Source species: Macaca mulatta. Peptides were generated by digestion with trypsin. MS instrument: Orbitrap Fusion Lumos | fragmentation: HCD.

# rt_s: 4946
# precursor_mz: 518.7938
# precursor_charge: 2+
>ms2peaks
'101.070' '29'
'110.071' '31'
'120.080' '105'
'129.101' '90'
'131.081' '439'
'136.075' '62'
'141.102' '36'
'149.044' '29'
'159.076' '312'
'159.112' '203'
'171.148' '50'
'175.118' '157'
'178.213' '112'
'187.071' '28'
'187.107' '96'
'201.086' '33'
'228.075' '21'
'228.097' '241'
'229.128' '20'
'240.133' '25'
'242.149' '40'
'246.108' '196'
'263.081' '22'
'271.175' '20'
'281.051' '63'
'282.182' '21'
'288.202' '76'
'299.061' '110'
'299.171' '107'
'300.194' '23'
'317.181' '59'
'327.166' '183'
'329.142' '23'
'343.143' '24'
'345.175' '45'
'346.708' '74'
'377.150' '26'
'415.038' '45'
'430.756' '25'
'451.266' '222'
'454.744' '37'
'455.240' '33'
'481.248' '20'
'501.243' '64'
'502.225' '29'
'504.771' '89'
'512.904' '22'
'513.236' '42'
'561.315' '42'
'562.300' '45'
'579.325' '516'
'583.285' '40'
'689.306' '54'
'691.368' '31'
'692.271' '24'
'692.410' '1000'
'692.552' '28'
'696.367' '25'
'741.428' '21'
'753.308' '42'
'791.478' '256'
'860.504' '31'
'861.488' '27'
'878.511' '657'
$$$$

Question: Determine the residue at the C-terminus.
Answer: Arginine (R)

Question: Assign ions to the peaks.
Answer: immonium Q at 101.070 | a2+ at 131.081 | immonium Y at 136.075 | b2+ at 159.076 | internal SV-CO at 159.112 | y1+ at 175.118 | internal SV at 187.107 | b3-H2O+ at 228.097 | internal LQ at 242.149 | b3+ at 246.108 | y2-NH3+ at 271.175 | internal SVL-H2O at 282.182 | y2+ at 288.202 | internal SVL at 300.194 | a4+ at 317.181 | b4-H2O+ at 327.166 | b4+ at 345.175 | y5++ at 346.708 | y7-H2O++ at 430.756 | y3+ at 451.266 | y4-H2O+ at 561.315 | y4-NH3+ at 562.300 | y4+ at 579.325 | y5+ at 692.410 | y6+ at 791.478 | y7-H2O+ at 860.504 | y7-NH3+ at 861.488 | y7+ at 878.511

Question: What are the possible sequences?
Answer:
- SASVLQYLR: very strong, 99%

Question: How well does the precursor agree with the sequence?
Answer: The calculated value is m/z 518.7929, and the resulting error is +1.7 ppm.

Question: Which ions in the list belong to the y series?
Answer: y1, y2, y3, y4, y5, y6 and y7.

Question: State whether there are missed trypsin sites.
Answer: Zero missed sites.

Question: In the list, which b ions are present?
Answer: b2, b3 and b4.